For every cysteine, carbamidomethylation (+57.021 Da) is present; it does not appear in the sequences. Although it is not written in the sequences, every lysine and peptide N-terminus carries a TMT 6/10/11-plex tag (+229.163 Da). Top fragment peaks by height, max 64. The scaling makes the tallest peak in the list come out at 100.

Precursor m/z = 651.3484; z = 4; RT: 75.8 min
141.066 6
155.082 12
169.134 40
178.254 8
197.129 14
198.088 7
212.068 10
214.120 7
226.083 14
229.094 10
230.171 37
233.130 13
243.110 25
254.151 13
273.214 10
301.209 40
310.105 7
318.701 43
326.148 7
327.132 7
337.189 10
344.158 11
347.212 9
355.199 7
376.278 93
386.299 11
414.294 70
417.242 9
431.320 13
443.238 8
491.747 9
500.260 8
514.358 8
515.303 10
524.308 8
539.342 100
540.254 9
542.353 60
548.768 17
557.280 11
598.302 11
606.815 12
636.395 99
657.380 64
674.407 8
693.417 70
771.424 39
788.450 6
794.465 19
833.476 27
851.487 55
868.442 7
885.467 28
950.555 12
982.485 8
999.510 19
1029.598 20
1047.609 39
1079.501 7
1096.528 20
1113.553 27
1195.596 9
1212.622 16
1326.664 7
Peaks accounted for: y1 +K (376.278), y2 +Y (539.342), y3 +P (636.395), y3(2+) (318.701), y4 +G (693.417), y4(2+) (347.212), y5 +T (794.465), y6 +G (851.487), y7 +V (950.555), y8 +P (1047.609), y8(2+) (524.308), b1 +A (301.209), b2 +L (414.294), b3 +Q (542.353), b4 +D (657.380), b5 +N (771.424), b6 +N (885.467), b7 +N (999.510), b8 +N (1113.553), b9 +V (1212.622), b10 +N (1326.664), y6-H2O (833.476), y6-H2O(2+) (417.242), y8-H2O (1029.598), y8-H2O(2+) (515.303), b6-NH3 (868.442), b7-NH3 (982.485), b8-NH3 (1096.528), b9-NH3 (1195.596), a1 (273.214), a2 (386.299), a3 (514.358), int GP (155.082), int PV-CO (169.134), int PV (197.129), int NV (214.120), int NN (229.094), int NQ (243.110), int PVG (254.151), int NQT-H2O (326.148), int NQT (344.158), int TPVG (355.199), tag ion (230.171)
Call: ALQDNNNNVNQTPVGTGPYK
Conf.: 99%
Modified residues: only the fixed ones; Elemental formula: C106[13C]8H182N30[15N]2O37; Calculated mass: 2601.3553 Da; Matched intensity: 86%; Protein's organism: Desulfitobacterium hafniense; Precursor neutral mass: 2601.364 Da

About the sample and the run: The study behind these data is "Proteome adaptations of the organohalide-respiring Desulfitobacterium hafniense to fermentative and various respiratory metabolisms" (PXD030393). The analysed material came from Desulfitobacterium hafniense DCB-2. Recorded for this sample: strain: DCB-2; material: cells; extract: OFF-Gel peptide fraction; fraction: 04. Enzyme: trypsin. MS2 spectra: HCD, acquired on Orbitrap Fusion Lumos.